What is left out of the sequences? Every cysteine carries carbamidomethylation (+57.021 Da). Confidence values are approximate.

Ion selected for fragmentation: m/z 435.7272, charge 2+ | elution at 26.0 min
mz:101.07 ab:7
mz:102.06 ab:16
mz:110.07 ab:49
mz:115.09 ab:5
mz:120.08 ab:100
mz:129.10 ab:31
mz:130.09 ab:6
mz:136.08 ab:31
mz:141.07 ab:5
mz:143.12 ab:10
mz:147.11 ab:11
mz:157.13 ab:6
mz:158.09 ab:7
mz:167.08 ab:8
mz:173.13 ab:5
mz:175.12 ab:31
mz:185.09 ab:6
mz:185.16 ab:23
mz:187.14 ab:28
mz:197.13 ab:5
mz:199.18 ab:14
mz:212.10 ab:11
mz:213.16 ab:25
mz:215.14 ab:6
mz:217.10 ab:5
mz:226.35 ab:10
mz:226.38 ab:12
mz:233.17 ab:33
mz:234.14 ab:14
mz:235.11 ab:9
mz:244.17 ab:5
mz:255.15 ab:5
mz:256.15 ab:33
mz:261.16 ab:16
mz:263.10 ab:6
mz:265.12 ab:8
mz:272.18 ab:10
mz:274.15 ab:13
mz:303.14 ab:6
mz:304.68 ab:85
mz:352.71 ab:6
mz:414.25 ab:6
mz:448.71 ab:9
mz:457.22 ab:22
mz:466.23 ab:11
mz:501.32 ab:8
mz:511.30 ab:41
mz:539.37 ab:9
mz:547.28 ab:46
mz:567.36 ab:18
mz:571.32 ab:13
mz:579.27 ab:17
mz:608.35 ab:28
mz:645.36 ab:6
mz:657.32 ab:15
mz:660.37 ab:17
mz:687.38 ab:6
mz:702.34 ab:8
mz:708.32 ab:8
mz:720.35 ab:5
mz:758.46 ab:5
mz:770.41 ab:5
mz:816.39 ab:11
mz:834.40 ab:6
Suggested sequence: FDPPAAPR (secure, 98%)
Modified residues: none
Precursor error: +0.3 ppm
Matched intensity: 35%
Protein match: Taperin (TPRN, Q4KMQ1)
Location: 140-147
Protein's organism: Homo sapiens
Annotation:
- 120.08: immonium F
- 158.09: y1-NH3
- 175.12: y1
- 235.11: a2
- 255.15: y2-NH3
- 256.15: y5++
- 263.10: b2
- 272.18: y2
- 304.68: y6++
- 414.25: y4
- 511.30: y5
- 608.35: y6

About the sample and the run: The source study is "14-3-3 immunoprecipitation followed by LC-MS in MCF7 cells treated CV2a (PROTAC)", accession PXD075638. Sample species: Homo sapiens. Sample details: strain: MCF7; material: cells; extract: pan-14-3-3 immunoprecipitation. Proteins were proteolysed with trypsin. Tandem mass spectra were obtained on Orbitrap Exploris 480 by means of HCD fragmentation.